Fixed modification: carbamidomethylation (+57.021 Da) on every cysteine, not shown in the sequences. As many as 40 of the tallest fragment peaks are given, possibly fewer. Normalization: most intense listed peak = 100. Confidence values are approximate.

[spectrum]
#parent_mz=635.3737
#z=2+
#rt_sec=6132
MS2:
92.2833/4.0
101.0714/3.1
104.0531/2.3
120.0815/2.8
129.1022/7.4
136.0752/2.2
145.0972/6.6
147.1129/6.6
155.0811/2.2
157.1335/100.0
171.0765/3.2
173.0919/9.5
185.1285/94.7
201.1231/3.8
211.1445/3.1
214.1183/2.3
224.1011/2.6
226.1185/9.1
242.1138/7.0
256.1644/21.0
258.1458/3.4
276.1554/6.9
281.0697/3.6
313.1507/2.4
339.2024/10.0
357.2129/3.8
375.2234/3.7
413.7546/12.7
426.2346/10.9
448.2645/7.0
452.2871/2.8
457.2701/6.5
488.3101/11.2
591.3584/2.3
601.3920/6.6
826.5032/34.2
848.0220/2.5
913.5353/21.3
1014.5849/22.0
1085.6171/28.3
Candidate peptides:
#1 ALATSPQILVEK [99%]
Modifications: none
Elemental formula: C57H100N14O18
Monoisotopic mass: 1268.7340 Da
Precursor error: -0.9 ppm
Intensity explained: 92%
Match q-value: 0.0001
Source protein: Carbamoyl phosphate synthase arginine-specific large chain (THAPSDRAFT_40323, B8BZG0)
Position in protein: 591-602
Precursor neutral mass: 1268.733 Da
Order not shown by the fragments: A1-L2, P6-Q7
Fragment assignments: 101.07 = imm Q; 129.10 = y1-H2O+; 145.10 = internal-AT-CO; 147.11 = y1+; 155.08 = internal-AT-H2O; 157.13 = a2+; 173.09 = internal-AT; 185.13 = b2+; 226.12 = internal-PQ; 256.16 = b3+; 258.15 = y2-H2O+; 276.16 = y2+; 313.15 = internal-SPQ; 339.20 = b4-H2O+; 357.21 = b4+; 375.22 = y3+; 413.75 = y7++; 426.23 = b5-H2O+; 448.26 = y8-H2O++; 452.29 = internal-PQIL; 457.27 = y8++; 488.31 = y4+; 601.39 = y5+; 826.50 = y7+; 913.54 = y8+; 1014.58 = y9+; 1085.62 = y10+

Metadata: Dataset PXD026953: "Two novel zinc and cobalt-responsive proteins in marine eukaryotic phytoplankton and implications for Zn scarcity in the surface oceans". Sample details: organism: Thalassiosira pseudonana; strain: CCMP1335; material: whole cells; treatment: zinc added (no cobalt); time: log phase; medium: EDTA-buffered trace metal seawater medium. The sample was digested using trypsin. Which instrument? Q Exactive.